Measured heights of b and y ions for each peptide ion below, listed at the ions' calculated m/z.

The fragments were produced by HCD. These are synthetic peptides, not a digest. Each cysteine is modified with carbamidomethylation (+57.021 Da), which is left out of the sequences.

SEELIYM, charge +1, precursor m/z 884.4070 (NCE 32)
(217.08 400)[b2] (313.12 90)[y2] (346.12 999)[b3] (459.21 519)[b4] (572.29 50)[b5]

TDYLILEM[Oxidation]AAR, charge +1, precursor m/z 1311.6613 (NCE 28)
(175.12 343)[y1] (246.16 62)[y2] (317.19 125)[y3] (380.15 140)[b3] (464.23 343)[y4] (493.23 297)[b4]
(606.31 328)[b5] (719.40 187)[b6] (848.44 172)[b7] (995.48 94)[b8] (1066.51 62)[b9] (1095.59 999)[y9]

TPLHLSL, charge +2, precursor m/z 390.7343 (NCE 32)
(110.07 999)[immonium H] (132.10 889)[y1] (199.11 120)[b2] (219.13 829)[y2] (225.13 70)[b4++] (281.67 40)[b5++]
(312.19 40)[b3] (325.19 50)[b6++] (332.22 50)[y3] (340.21 609)[y6++] (449.25 519)[b4] (469.28 350)[y4]
(562.33 120)[b5] (582.36 190)[y5] (649.37 60)[b6] (679.41 330)[y6]

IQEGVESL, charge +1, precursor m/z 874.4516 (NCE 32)
(132.10 120)[y1] (219.13 120)[y2] (242.15 999)[b2] (348.18 130)[y3] (371.19 330)[b3] (428.21 400)[b4]
(447.24 30)[y4] (504.27 40)[y5] (527.28 200)[b5] (633.31 120)[y6] (656.33 80)[b6] (743.36 110)[b7]
(761.37 30)[y7]

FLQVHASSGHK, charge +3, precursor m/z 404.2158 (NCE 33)
(147.11 470)[y1] (261.16 160)[b2] (284.17 150)[y2] (313.18 50)[b5++] (341.19 60)[y3] (362.18 799)[y7++]
(389.22 90)[b3] (411.71 270)[y8++] (428.23 200)[y4] (475.74 120)[y9++] (515.26 589)[y5] (532.29 450)[y10++]
(586.29 999)[y6] (625.35 20)[b5] (723.35 879)[y7] (822.42 370)[y8] (950.48 30)[y9]

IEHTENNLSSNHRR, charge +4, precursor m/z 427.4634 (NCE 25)
(175.12 40)[y1] (243.13 10)[b2] (252.80 10)[y6+++] (290.49 20)[y7+++] (305.65 10)[b5++] (335.18 100)[y5++]
(362.67 40)[b6++] (378.70 999)[y6++] (380.19 30)[b3] (419.69 90)[b7++] (435.24 370)[y7++] (481.24 20)[b4]
(488.91 40)[y12+++] (492.26 190)[y8++] (531.92 70)[y13+++] (549.28 90)[y9++] (610.28 50)[b5] (664.33 40)[y11++]
(724.33 80)[b6] (838.37 170)[b7]

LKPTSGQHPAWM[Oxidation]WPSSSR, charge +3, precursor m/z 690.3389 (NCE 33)
(175.12 90)[y1] (242.19 340)[b2] (267.14 20)[y5++] (349.18 20)[y3] (436.22 70)[y4] (533.27 619)[y5]
(610.78 190)[y10++] (679.31 90)[y11++] (719.35 340)[y6] (771.85 50)[y13++] (815.36 240)[y14++] (849.46 50)[b8]
(865.89 190)[y15++] (866.38 300)[y7] (914.42 999)[y16++] (1052.46 110)[y8] (1123.50 80)[y9] (1220.55 539)[y10]
(1357.61 50)[y11]

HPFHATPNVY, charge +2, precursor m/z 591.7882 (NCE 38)
(182.08 999)[y1] (235.12 420)[b2] (295.65 200)[b5++] (346.17 370)[b6++] (382.19 350)[b3] (451.72 300)[b8++]
(501.25 270)[b9++] (519.25 180)[b4] (590.28 220)[b5] (691.33 380)[b6] (902.43 260)[b8]